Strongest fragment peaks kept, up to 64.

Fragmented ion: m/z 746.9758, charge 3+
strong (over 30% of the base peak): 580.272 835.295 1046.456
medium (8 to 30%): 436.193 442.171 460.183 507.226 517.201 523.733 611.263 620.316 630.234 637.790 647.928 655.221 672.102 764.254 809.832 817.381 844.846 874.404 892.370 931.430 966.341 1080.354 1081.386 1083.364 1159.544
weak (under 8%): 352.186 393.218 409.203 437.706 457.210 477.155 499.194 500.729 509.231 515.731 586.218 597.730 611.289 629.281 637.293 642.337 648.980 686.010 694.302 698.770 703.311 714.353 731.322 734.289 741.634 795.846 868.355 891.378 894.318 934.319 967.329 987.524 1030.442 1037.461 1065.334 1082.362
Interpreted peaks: y7-H2O^2 409.203 | y3 436.193 | y8-H2O^2 437.706 | b4-H2O 442.171 | b4 460.183 | int. C[Carbamidomethyl]AMN 477.155 | b5-H2O 499.194 | y4 507.226 | b5 517.201 | y10^2 523.733 | y11^2 580.272 | b6-H2O 586.218 | y5 620.316 | y12^2 637.293 | y12^2 M+1 637.790 | y13-NH3^2 694.302 | b7 764.254 | y15-NH3^2 809.832 | y7-H2O 817.381 | b8 835.295 | y8-H2O 874.404 | y9-H2O 931.430 | b9 966.341 | y10 1046.456 | y11 1159.544
Match: EGIC[Carbamidomethyl]GSC[Carbamidomethyl]AMNIN[Ammonia-loss]GGNTLAC[Carbamidomethyl]TR, 0.35 / EGIC[Carbamidomethyl]GSC[Carbamidomethyl]AMNINGGN[Ammonia-loss]TLAC[Carbamidomethyl]TR, 0.05
Precursor neutral mass: 2237.906 Da

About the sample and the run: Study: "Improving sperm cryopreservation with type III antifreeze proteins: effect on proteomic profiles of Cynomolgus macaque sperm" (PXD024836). Peptides were produced with trypsin as the protease. Instrument = timsTOF Pro.